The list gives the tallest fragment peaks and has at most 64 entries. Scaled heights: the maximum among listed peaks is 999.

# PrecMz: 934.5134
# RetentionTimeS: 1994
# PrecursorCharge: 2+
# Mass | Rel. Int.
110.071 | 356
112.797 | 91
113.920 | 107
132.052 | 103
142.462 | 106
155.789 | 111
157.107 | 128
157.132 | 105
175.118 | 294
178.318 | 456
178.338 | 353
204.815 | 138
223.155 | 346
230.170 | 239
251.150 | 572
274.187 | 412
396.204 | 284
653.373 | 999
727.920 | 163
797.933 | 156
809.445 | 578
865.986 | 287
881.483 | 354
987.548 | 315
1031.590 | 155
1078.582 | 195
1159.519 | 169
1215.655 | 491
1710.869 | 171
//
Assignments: 175.12 is y1 +R, 274.19 is y2 +V, 653.37 is y5 +IHE, 881.48 is y7 +ID, 727.92 is y10^2+ +TK[+229.1629]D, 809.45 is y11^2+ +Y, 865.99 is y12^2+ +L, 251.15 is b2 +HL, 987.55 is b6, 1215.66 is b8 +ID, 797.93 is b11^2+ +IHE, 157.11 is y1-H2O, 396.20 is b3-H2O, 223.16 is a2, 110.07 is immonium H, 230.17 is intact tag
Putative peptide: HLYTK[+229.1629]DIDIHEVR
Assignment confidence: confident, 99%
Alternatives: none close
Elemental formula: C81[13C]4H135N22[15N]O24 | Precursor error: -1.7 ppm | Protein's organism: Homo sapiens | Observed mass: 1867.012 Da | Residues whose order the peaks leave open: T4-D6, I7-D8, I9-E11

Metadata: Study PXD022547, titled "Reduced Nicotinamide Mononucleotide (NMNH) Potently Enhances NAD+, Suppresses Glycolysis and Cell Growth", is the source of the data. The sample derives from Homo sapiens. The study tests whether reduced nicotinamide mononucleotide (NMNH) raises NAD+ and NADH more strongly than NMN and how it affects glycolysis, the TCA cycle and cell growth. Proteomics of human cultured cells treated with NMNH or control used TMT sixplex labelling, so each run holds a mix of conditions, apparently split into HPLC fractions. Proteolysis was carried out with trypsin. Spectra from Orbitrap Fusion Lumos, fragmentation method HCD.